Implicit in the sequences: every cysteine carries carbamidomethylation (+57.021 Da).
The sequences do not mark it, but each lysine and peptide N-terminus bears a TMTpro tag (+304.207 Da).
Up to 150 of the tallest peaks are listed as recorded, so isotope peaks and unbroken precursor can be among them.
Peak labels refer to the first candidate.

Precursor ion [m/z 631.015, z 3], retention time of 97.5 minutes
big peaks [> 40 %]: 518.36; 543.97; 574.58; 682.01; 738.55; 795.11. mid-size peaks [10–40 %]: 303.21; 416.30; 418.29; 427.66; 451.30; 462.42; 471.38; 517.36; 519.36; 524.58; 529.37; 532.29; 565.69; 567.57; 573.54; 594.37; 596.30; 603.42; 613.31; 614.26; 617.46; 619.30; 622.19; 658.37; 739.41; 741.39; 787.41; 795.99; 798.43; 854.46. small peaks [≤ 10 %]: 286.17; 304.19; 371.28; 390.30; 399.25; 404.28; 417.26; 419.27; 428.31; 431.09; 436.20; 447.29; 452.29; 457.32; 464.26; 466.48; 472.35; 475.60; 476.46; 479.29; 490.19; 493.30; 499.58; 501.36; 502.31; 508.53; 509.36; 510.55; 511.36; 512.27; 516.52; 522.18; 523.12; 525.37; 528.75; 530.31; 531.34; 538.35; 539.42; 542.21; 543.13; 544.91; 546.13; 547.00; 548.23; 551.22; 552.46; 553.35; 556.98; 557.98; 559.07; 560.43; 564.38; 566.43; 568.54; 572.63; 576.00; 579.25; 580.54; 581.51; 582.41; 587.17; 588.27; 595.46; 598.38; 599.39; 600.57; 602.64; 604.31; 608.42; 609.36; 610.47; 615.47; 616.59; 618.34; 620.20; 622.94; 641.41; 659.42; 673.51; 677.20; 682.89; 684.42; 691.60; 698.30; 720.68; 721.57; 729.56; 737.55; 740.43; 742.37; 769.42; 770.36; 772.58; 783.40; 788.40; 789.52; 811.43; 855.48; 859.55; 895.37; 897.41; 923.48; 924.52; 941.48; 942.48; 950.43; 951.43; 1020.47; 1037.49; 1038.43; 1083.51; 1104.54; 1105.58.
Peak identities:
y2 +QR 303.21
y3 +L 416.30
y4 +L 529.37
y5 +E 658.37
y6 +E 787.41
y7 +Y 950.43
y8 +S 1037.49
b2 +AA 447.29
b3 +F 594.37
b4 +F 741.39
b5 +L 854.46
b6 +S 941.48
b6^2 471.38
b7 +Y 1104.54
b8^2 +E 617.46
b9^2 +E 682.01
b10^2 +L 738.55
b11^2 +L 795.11
b6-H2O^2 462.42
b7-H2O^2 543.97
a3 566.43
y3 M+1 417.26
y5 M+1 659.42
b4 M+1 742.37
y6 M+1 788.40
b5 M+1 855.48
b6 M+1 942.48
y7 M+1 951.43
y8 M+1 1038.43
b7 M+1 1105.58
Possible sequences:
1) AAFFLSYEELLQR (0.90)
Modifications: only the fixed ones
Intensity explained: 40%
Backbone bonds with an ion: 10 of 12
Order taken from the database: A1-A2, Q12-R13

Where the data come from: The sample analysed here came from Homo sapiens. Recorded for this sample: material: retina (macular punch inferior to fovea); mixed in multiplex: post-mortem interval 12 h and 18 h, 7 donors; fraction: high pH fraction 31% acetonitrile. Proteolytic enzyme: trypsin. Instrument: Orbitrap Eclipse (fragmentation by CID). Fragment tolerance: 0.5 m/z.